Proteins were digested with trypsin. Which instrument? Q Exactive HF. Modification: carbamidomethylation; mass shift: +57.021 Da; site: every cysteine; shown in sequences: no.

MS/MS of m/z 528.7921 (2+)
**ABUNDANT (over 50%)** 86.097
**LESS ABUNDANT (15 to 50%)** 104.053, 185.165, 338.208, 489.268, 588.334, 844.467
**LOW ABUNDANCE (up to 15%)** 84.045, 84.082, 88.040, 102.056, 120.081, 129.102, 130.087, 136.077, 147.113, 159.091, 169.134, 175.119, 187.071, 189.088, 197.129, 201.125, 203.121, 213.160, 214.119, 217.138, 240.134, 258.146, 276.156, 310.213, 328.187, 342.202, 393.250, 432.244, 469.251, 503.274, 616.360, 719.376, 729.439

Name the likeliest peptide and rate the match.
[-17.0265]-QLLMVGGVEK (prob. 0.99)

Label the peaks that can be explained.
84.045 a1, 84.082 immonium K-NH3, 86.097 immonium L/I, 102.056 immonium E, 104.053 immonium M, 129.102 y1-H2O, 130.087 y1-NH3, 147.113 y1, 197.129 a2, 214.119 int(VGG), 258.146 y2-H2O, 276.156 y2, 310.213 a3, 338.208 b3, 432.244 y4, 469.251 b4, 489.268 y5, 588.334 y6, 719.376 y7
Likely interfering peptide: VIDLIAAWR (2+, m/z 528.81): 175.119 y1, 213.160 b2, 328.187 b3, 503.274 y4, 616.360 y5, 729.439 y6, 844.467 y7